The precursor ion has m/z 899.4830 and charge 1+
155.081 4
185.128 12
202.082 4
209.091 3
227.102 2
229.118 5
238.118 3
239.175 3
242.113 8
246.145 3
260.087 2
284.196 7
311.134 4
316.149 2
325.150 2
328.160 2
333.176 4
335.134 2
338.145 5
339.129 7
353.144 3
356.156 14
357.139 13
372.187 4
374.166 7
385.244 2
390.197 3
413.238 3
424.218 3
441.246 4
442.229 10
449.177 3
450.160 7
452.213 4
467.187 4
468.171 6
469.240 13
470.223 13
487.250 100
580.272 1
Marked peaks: y2 (246.145), y3 (333.176), y4 (390.197), y5 (487.250), b2 (185.128), b3 (284.196), b4 (413.238), y4-H2O (372.187), y5-H2O (469.240), y5-NH3 (470.223), a4 (385.244), PG internal (155.081), SN internal (202.082), EP-H2O internal (209.091), EP internal (227.102), VE internal (229.118), PGS internal (242.113), PGSN internal (356.156)
Suggested sequence: LAVEPGSNL, probability 0.99
Elemental formula: C39H66N10O14 | Precursor error: -0.3 ppm | Bond coverage: 6 of 8 | Protein: Membralin (TMEM259, Q4ZIN3) | Protein positions: 140-148 | Species: Homo sapiens | Measured neutral mass: 898.476 Da

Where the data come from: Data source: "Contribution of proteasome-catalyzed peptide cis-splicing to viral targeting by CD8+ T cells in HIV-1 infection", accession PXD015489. Origin (species): Homo sapiens. Experimental condition: strain: CD4.221 HLA-C*03:03 transfectant; material: B cell line cells; treatment: HIV-1 NL4-3 infection; extract: HLA class I-bound peptides (W6/32 immunoprecipitation). Take into account that no protease digestion was applied to these peptides. Acquisition instrument: Orbitrap Fusion Lumos.